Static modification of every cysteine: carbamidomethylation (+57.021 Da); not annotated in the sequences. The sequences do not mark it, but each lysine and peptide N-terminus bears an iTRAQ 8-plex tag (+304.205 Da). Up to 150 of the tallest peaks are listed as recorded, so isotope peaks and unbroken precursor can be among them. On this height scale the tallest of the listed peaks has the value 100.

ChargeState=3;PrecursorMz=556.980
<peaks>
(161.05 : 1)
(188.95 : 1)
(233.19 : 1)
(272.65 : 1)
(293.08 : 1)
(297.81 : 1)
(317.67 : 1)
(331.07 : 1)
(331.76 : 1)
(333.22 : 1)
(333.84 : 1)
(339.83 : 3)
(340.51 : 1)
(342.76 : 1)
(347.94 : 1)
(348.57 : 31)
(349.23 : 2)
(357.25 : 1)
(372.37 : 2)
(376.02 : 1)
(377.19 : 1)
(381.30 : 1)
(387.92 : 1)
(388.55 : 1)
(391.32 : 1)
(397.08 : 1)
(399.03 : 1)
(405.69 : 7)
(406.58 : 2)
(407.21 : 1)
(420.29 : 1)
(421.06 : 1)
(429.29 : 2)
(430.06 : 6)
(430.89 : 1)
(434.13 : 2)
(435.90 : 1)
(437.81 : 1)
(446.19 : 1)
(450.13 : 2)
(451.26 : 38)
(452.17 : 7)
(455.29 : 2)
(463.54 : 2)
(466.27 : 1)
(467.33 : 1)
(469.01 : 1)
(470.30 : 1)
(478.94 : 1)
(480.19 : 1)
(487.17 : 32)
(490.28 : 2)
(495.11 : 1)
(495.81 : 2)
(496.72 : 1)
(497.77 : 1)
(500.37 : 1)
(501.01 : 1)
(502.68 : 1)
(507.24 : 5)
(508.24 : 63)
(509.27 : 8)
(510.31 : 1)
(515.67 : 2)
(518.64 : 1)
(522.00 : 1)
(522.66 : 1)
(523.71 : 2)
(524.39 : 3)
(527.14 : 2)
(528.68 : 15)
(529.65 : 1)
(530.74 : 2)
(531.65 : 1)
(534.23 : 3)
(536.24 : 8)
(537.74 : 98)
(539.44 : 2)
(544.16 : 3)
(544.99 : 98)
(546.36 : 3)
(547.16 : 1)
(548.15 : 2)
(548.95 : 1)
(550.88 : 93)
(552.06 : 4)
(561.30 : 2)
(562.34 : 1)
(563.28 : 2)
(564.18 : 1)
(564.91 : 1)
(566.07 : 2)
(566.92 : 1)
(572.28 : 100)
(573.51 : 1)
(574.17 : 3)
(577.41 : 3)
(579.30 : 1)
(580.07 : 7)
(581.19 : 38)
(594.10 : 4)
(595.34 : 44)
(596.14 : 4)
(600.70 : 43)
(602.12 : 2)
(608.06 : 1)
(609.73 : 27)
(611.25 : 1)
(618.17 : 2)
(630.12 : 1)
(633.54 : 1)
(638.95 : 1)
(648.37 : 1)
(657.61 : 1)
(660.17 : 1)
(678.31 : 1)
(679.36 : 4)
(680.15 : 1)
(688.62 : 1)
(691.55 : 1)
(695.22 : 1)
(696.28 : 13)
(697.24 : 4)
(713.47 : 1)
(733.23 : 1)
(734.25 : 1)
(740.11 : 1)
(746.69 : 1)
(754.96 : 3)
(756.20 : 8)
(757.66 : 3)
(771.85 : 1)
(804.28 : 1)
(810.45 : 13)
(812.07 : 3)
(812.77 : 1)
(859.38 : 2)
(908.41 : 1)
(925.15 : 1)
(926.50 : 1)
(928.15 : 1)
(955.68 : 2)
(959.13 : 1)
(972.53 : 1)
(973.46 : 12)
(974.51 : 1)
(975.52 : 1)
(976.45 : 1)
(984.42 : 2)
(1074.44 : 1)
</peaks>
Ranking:
1) FLNMYTSGK (99%)
Modifications: only the fixed ones | Molecular formula: C62[13C]14H121N17[15N]2O20S | Share of listed intensity explained: 66% | Bonds covered: 6 of 8 | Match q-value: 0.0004 | Source protein: Nucleolar GTP-binding protein 2 (NOG2, P53742) | Residues: 38-46 | Neutral mass: 1667.918 Da | Order taken from the database: F1-N3
Interpreted peaks: b7-H2O++ at 572.28 | b6++ at 537.74 | precursor-H2O+++ at 550.88 | y2+ at 508.24 | y3+ at 595.34 | y1+ at 451.26 | b7++ at 581.19 | b5++ at 487.17 | y4++ at 348.57 | b8++ or y8++ at 609.73 | b6-H2O++ at 528.68 | b4+ at 810.45 | y4+ at 696.28 | b5+ at 973.46 | y2+ isotope at 509.27 | b4++ at 405.69 | y3+ isotope at 596.14 | b3+ at 679.36 | y4+ isotope at 697.24 | y3-H2O+ at 577.41 | y2-H2O+ at 490.28 | y6++ at 495.81 | y5+ at 859.38 | b5+ isotope at 974.51

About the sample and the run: The sample was prepared from Saccharomyces cerevisiae. Protein digestion was performed with trypsin. Fragmentation was done with CID. Fragment masses are of low resolution, good to about 0.5 m/z.